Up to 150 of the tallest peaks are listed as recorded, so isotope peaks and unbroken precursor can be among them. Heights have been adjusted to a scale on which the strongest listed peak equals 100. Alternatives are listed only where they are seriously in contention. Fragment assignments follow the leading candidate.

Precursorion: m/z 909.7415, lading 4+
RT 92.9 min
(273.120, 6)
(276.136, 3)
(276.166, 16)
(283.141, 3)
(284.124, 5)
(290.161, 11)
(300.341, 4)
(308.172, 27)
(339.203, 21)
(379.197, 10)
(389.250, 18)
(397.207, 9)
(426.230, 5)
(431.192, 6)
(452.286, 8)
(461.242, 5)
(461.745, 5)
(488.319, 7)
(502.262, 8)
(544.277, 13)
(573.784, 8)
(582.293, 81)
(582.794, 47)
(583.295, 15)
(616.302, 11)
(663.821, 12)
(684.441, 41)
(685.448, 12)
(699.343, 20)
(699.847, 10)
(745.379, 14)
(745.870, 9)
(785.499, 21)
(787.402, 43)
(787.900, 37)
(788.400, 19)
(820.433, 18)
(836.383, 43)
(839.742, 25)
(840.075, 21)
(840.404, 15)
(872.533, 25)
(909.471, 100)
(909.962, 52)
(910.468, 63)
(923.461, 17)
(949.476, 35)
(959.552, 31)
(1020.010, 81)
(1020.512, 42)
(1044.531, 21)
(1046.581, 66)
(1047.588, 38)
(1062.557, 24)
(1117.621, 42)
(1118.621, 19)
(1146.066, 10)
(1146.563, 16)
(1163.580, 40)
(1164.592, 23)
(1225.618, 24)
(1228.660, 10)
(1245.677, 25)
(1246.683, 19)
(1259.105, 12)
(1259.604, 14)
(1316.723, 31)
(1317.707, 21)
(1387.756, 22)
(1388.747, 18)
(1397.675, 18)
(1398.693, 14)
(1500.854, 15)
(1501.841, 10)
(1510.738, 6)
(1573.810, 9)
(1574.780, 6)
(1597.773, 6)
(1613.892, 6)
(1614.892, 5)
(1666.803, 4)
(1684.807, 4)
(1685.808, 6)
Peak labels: 276.166 -> y2 | 389.250 -> y3 | 488.319 -> y4 | 684.441 -> y6 | 785.499 -> y7 | 872.533 -> y8 | 959.552 -> y9 | 1046.581 -> y10 | 1117.621 -> y11 | 1245.677 -> y12 | 1316.723 -> y13 | 1387.756 -> y14 | 1500.854 -> y15 | 1613.892 -> y16 | 308.172 -> b3 | 820.433 -> b8 | 461.242 -> b9(2+) | 1163.580 -> b12 | 582.293 -> b12(2+) | 663.821 -> b13(2+) | 1397.675 -> b14 | 699.343 -> b14(2+) | 1510.738 -> b15 | 1597.773 -> b16 | 1684.807 -> b17 | 1228.660 -> y12-NH3 | 290.161 -> b3-H2O | 1146.563 -> b12-NH3 | 573.784 -> b12-NH3(2+) | 1666.803 -> b17-H2O | 273.120 -> int. TGN | 339.203 -> int. PLQ | 452.286 -> int. PLQL | 461.745 -> b9(2+) 13C | 582.794 -> b12(2+) 13C | 583.295 -> b12(2+) 13C2 | 685.448 -> y6 13C | 699.847 -> b14(2+) 13C | 1047.588 -> y10 13C | 1118.621 -> y11 13C | 1164.592 -> b12 13C | 1246.683 -> y12 13C | 1614.892 -> y16 13C | 1685.808 -> b17 13C
Assignment: HAVPTNSLTGNAYALSSPLQLLAAQASSSTPVVITR
Assignment confidence: very strong, 99%
Modifications: none; Calculated mass: 3634.9319 Da; Intensity explained: 50%; Observed mass: 3634.937 Da

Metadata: The origin of the sample is Mus musculus. Sample conditions: material: nuclear extract; extract: GFP-trap immunoprecipitate. The proteins had been digested by trypsin. Acquisition: HCD on Q Exactive HF-X.